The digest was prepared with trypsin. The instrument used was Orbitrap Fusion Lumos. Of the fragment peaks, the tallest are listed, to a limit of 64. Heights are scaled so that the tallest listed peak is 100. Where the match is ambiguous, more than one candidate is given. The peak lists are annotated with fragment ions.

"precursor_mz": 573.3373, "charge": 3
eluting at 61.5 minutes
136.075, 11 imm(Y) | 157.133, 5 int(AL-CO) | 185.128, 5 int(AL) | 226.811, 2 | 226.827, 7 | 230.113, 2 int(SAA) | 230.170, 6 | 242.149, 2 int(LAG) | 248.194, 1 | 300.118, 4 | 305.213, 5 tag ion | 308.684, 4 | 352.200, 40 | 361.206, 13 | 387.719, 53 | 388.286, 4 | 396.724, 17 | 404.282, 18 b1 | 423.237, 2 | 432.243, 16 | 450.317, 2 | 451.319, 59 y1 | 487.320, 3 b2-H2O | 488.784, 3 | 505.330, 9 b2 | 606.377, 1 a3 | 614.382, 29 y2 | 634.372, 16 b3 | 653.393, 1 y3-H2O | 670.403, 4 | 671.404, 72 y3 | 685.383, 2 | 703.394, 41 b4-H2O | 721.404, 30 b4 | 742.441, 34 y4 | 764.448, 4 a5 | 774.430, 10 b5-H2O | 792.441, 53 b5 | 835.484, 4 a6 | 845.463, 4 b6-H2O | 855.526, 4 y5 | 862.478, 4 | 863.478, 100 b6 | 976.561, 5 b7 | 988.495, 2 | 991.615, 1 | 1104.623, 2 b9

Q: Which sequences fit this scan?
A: {"(+304.21)-VTESAALAGYK(+304.21)": 0.99}

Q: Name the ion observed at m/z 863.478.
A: The ion observed at m/z 863.478 is b6. It represents the first 6 residues (VTESAA), charge 1+.

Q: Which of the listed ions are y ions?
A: y1, y2, y3, y4 and y5.